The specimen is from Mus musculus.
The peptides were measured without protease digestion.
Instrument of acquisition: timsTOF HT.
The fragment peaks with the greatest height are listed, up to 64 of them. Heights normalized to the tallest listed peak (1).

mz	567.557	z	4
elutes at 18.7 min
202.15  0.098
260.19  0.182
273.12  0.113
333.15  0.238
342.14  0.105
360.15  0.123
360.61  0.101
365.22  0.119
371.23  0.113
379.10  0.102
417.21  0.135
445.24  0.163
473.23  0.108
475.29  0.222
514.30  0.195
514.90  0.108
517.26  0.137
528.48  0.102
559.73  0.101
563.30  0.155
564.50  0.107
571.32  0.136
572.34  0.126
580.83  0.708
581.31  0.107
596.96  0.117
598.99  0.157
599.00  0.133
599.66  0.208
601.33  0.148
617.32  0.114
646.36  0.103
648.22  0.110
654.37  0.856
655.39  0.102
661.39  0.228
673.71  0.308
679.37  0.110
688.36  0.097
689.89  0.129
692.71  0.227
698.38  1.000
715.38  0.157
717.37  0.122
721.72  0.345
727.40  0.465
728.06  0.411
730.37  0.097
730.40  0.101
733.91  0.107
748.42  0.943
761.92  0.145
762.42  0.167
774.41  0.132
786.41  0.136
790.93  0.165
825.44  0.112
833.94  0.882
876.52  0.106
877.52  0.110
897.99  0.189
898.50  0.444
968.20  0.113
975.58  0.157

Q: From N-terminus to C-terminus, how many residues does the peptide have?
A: The peptide is 23 residues long.

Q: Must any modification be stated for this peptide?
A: No, nothing to report.

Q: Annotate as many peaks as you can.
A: 260.19 is y2 | 475.29 is y4 | 661.39 is y6 | 748.42 is y7 | 876.52 is y8 | 975.58 is y9 | 580.83 is y11 2+ | 654.37 is y12 2+ | 689.89 is y13 2+ | 761.92 is y15 2+ | 833.94 is y17 2+ | 897.99 is y18 2+ | 598.99 is y18 3+ | 679.37 is y20 3+ | 698.38 is y21 3+ | 727.40 is y22 3+ | 360.15 is b4 | 473.23 is b5 | 601.33 is b6 | 688.36 is b7 | 371.23 is y3-NH3 | 730.40 is y7-H2O | 825.44 is y17-NH3 2+ | 342.14 is b4-H2O | 563.30 is parent-NH3 4+ | 273.12 is int. SGQ | 333.15 is int. FGQ | 762.42 is y15 2+ isotope | 877.52 is y8 isotope

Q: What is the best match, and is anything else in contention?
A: {"SSGQLKSGGSAFGQVKSSVSQIK": "very high"}

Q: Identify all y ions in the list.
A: y2, y4, y6, y7, y8, y9, y11, y12, y13, y15, y17, y18, y20, y21 and y22.

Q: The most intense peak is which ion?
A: That peak, m/z 698.38, is y21 3+: the last 21 residues (GQLKSGGSAFGQVKSSVSQIK), charge 3+.

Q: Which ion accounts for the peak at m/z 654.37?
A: The m/z 654.37 peak is y12 2+, meaning the last 12 residues (FGQVKSSVSQIK), charge 2+.